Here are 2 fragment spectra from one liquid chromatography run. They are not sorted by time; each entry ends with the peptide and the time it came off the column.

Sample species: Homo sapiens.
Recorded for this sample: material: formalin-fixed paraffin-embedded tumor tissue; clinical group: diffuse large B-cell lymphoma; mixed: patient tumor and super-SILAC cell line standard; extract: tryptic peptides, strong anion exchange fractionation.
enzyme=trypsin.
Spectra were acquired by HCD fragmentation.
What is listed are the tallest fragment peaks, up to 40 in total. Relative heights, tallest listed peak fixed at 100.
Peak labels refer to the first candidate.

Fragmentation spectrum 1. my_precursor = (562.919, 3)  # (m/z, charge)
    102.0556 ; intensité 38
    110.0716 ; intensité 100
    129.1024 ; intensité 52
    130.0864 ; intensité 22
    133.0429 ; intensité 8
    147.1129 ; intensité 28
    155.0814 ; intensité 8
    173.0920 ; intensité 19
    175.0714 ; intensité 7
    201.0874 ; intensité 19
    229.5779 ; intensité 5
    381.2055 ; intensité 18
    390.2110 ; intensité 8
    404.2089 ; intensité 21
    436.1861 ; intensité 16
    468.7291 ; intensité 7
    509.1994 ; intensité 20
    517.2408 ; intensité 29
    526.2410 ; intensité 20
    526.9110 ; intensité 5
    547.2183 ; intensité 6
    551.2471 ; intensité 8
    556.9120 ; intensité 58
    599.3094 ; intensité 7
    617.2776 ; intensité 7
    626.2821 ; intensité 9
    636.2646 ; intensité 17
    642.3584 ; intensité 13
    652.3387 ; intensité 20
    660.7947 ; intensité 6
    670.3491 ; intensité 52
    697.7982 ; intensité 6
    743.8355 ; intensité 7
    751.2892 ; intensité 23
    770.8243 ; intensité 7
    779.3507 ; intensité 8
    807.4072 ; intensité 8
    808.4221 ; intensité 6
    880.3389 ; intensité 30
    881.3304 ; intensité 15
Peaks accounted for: y1 = 147.1129 | y3 = 436.1861 | y5 = 636.2646 | y6 = 751.2892 | y7 = 880.3389 | y8++ = 509.1994 | y12++ = 743.8355 | y13++ = 779.3507 | b2 = 201.0874 | b5 = 599.3094 | b6 = 670.3491 | b7 = 807.4072 | b7++ = 404.2089 | b8++ = 468.7291 | b9++ = 526.2410 | b11++ = 626.2821 | b13++ = 770.8243 | y1-H2O = 129.1024 | y1-NH3 = 130.0864 | y4-H2O = 547.2183 | b6-H2O = 652.3387 | b9-H2O++ = 517.2408 | b11-H2O++ = 617.2776 | a1 = 102.0556 | a2 = 173.0920 | a6 = 642.3584 | p-H2O+++ = 556.9120 | immonium H = 110.0716 | immonium C(cam) = 133.0429
Best hit: EAERLAHEDAEC[+57.0215]EK 0.99
RT (min): 34.3

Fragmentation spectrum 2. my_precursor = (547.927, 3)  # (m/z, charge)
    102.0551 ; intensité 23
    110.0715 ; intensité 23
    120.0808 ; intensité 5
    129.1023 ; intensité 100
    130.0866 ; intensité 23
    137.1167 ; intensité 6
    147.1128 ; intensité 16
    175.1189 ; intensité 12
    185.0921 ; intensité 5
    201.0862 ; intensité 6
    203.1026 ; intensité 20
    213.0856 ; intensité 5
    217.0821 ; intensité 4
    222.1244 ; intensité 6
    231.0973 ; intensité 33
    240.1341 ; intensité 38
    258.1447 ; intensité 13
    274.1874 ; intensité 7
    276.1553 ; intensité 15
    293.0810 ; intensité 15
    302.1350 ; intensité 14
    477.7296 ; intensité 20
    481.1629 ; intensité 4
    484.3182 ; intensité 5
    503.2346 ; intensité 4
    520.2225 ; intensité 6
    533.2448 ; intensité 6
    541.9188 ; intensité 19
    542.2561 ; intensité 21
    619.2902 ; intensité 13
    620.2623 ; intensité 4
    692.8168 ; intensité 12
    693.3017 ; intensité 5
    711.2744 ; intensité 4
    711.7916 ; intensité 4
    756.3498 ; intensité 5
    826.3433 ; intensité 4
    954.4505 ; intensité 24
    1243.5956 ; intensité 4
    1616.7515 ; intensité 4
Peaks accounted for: y1 = 147.1128 | y2 = 276.1553 | y3++ = 203.1026 | y4 = 520.2225 | y5 = 619.2902 | y6 = 756.3498 | y8 = 954.4505 | y8++ = 477.7296 | y9++ = 542.2561 | y12++ = 692.8168 | b2 = 258.1447 | y1-H2O = 129.1023 | y1-NH3 = 130.0866 | y9-H2O++ = 533.2448 | b2-H2O = 240.1341 | b9-H2O++ = 503.2346 | a1 = 102.0551 | p-H2O+++ = 541.9188 | int EA = 201.0862 | int TE-H2O = 213.0856 | int TE = 231.0973 | int TEA = 302.1350 | immonium H = 110.0715
Best hit: EKTEAEPTHVN[+0.9840]EEK 0.99
RT (min): 31.8